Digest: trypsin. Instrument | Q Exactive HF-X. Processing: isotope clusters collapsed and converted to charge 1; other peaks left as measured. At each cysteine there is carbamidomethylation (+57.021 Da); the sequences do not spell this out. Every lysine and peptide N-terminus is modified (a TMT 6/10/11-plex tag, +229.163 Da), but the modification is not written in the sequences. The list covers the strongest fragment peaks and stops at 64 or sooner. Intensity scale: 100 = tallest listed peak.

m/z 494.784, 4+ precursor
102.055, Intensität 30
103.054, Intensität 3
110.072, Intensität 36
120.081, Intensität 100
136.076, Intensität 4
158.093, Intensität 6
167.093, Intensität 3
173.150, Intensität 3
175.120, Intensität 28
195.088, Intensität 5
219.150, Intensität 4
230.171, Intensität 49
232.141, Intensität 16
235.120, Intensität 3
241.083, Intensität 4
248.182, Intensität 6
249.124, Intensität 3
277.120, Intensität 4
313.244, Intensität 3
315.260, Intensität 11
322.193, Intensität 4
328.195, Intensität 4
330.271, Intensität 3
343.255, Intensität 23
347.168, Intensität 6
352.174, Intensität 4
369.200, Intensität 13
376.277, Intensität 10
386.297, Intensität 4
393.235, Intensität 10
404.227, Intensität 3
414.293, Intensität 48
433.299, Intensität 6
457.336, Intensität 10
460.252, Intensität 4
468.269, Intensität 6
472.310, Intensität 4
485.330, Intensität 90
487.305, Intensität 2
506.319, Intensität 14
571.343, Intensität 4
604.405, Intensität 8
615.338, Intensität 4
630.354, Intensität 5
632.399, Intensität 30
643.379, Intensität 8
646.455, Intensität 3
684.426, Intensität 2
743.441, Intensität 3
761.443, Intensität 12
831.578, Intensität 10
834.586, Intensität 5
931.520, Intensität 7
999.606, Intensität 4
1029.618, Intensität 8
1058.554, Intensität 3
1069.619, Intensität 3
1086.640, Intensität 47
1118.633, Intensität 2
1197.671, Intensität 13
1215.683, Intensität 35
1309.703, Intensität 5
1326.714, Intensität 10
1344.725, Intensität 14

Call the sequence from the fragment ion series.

Converting the precursor at m/z 494.784 (4+) to neutral mass gives 1975.107 Da.

The y ions, taken from the C-terminus, build up from water plus a proton (19.018):
y1 175.120: +156.102 = R
y3 369.200: +194.080 = a gap that may be G + H (this step gives no order)
y4 468.269: +99.069 = V
y5 615.338: +147.069 = F
y7 1029.618: +414.280 = a gap that may be G + K(+229.16) (this step gives no order)
y8 1086.640: +57.022 = G
y9 1215.683: +129.043 = E
y10 1344.725: +129.042 = E
Final y -> MH+: 631.39 = an unresolved gap

The b ladder begins at 1.007 (a proton) and is read from the N-terminus:
b1 343.255: +342.248 = L/I with the terminal +229.16
b2 414.293: +71.038 = A
b3 485.330: +71.037 = A
b4 632.399: +147.069 = F
b5 761.443: +129.044 = E

Result: LAAFEEG[gap 414.280]FV[gap 194.080]R, incomplete where a mass is shown. Each L may be isoleucine.

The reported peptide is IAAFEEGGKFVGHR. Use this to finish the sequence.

414.280: GK[TMT6plex], 414.279 by calculation
194.080: GH, 194.080 by calculation
Its calculated mass is 1975.105 Da, and the precursor gives 1975.107.

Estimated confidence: 99%
Peak labels:
y1 +R: 175.120
y3 +GH: 369.200
y4 +V: 468.269
y5 +F: 615.338
y7 +GK: 1029.618
y8 +G: 1086.640
y9 +E: 1215.683
y10 +E: 1344.725
b1 +I: 343.255
b2 +A: 414.293
b3 +A: 485.330
b4 +F: 632.399
b5 +E: 761.443
y1-NH3: 158.093
y3-NH3: 352.174
y8-NH3: 1069.619
y9-H2O: 1197.671
y10-H2O: 1326.714
a1: 315.260
a2: 386.297
a3: 457.336
a4: 604.405
GH-CO internal: 167.093
GH internal: 195.088
FE-CO internal: 249.124
FE internal: 277.120
GGK internal: 472.310
imm(E): 102.055
imm(H): 110.072
imm(F): 120.081
tag ion: 230.171